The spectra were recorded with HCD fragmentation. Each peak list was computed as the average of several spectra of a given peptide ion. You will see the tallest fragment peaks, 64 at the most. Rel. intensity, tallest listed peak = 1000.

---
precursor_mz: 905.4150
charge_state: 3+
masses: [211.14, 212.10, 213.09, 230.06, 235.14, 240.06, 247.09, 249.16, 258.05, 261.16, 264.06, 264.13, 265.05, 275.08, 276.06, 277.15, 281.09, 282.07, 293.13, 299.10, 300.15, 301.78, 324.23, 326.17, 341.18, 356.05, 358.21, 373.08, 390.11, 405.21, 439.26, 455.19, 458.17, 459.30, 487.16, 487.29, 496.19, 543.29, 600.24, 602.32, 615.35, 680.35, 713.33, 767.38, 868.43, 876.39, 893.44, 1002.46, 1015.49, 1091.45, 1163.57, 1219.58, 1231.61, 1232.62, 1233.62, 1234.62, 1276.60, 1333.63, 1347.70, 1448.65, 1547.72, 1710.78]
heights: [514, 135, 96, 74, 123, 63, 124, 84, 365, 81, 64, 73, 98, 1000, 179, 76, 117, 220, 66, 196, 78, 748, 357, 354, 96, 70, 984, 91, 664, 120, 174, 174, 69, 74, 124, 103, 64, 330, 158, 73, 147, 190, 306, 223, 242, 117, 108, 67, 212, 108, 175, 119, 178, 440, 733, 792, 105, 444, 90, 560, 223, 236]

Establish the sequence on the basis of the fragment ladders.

With m/z 905.4150 and charge 3+, the precursor has a neutral mass of 2713.223 Da.

Beginning at water plus a proton (19.018), read the y ions from the C-terminus:
y2 261.16: +242.14 = possibly E + L/I, or K + N (order not shown)
y3 358.21: +97.05 = P
y5 543.29: +185.08 = possibly A + N, or G + Q (order not shown)
y6 680.35: +137.06 = H
y7 767.38: +87.03 = S
y8 868.43: +101.05 = T
y9 1015.49: +147.06 = F
y11 1219.58: +204.09 = possibly F + G (order not shown)
y12 1276.60: +57.02 = G
y13 1333.63: +57.03 = G
y14 1448.65: +115.02 = D
y15 1547.72: +99.07 = V
y16 1710.78: +163.06 = Y
From the final y ion to the whole peptide (MH+): 1003.45 = a stretch that the mass alone does not identify

We read the b series from the N-terminus, starting from a proton (1.007):
b ion 275.08: +274.07 = a stretch that the mass alone does not identify
b ion 390.11: +115.03 = D
b ion 487.16: +97.05 = P
b ion 600.24: +113.08 = L/I
b ion 713.33: +113.09 = L/I
b ion 876.39: +163.06 = Y

Between the cleavages of b 876.39 and y 1710.78, by the precursor mass: 128.07 = Q

Reading, N- to C-terminus: <gap 274.07>DPLLYQYVDGG<gap 204.09>FTSH<gap 185.08>P<gap 242.14> (unresolved stretches are given as masses). L = Leu or Ile.

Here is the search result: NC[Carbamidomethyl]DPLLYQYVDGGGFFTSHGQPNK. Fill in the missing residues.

- NC[Carbamidomethyl]: calculated 274.074, observed 274.07
- GF: calculated 204.090, observed 204.09
- GQ: calculated 185.080, observed 185.08
- NK: calculated 242.138, observed 242.14
Calculated mass 2713.223 Da; observed 2713.223 Da.

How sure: very high
Peaks accounted for:
mz,ion
211.14,int. PL
212.10,int. PN
213.09,int. DP
247.09,a2
249.16,int. LY-CO
258.05,b2-NH3
261.16,y2
275.08,b2
276.06,int. C[Carbamidomethyl]D
277.15,int. LY
324.23,int. PLL
326.17,int. DPL
341.18,y3-NH3
358.21,y3
373.08,b3-NH3
390.11,b3
405.21,int. LYQ
439.26,int. DPLL
455.19,int. YQY
487.16,b4
487.29,int. PLLY
543.29,y5
600.24,b5
615.35,int. PLLYQ
680.35,y6
713.33,b6
767.38,y7
868.43,y8
876.39,b7
1015.49,y9
1219.58,y11
1276.60,y12
1333.63,y13
1448.65,y14
1547.72,y15
1710.78,y16